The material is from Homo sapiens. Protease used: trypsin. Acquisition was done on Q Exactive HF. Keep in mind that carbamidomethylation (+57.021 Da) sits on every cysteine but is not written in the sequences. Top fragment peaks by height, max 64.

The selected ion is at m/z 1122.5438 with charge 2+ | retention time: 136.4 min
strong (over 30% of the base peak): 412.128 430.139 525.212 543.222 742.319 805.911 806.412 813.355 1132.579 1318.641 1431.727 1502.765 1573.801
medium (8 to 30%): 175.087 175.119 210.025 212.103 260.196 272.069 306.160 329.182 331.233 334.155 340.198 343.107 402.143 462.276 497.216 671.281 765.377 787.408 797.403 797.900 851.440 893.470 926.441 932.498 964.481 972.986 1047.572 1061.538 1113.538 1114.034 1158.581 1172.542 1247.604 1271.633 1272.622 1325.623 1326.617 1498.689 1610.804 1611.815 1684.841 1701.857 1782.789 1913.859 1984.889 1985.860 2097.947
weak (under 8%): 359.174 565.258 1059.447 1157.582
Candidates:
* [Gln->pyro-Glu]-QCASLQAAIADAEQRGEMALK, 0.99
Modified residues: cyclisation to pyroglutamate on the N-terminus | Molecular formula: C92H154N28O33S2 | Monoisotopic mass: 2243.0675 Da | Precursor mass error: +2.5 ppm | Matched intensity: 64% | Cleavages seen: 15 of 20 | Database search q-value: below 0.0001 | Source protein: Keratin, type II cytoskeletal 6C (KRT6C, P48668) | Protein's organism: Homo sapiens | Precursor neutral mass: 2243.073 Da
Interpreted peaks: y2 at 260.196, b2 at 272.069, int. SLQ at 329.182, y3 at 331.233, b3 at 343.107, a4 at 402.143, b4-H2O at 412.128, b4 at 430.139, y4 at 462.276, b5-H2O at 525.212, b5 at 543.222, b6 at 671.281, b7 at 742.319, y15^2+ at 787.408, b8 at 813.355, y16^2+ at 851.440, b9 at 926.441, y8 at 932.498, y9 at 1061.538, p-H2O^2+ at 1113.538, p-NH3^2+ at 1114.034, y10 at 1132.579, y11 at 1247.604, y12 at 1318.641, y13 at 1431.727, y14 at 1502.765, y15 at 1573.801, y16-NH3 at 1684.841, y16 at 1701.857, b18 at 1913.859, b19 at 1984.889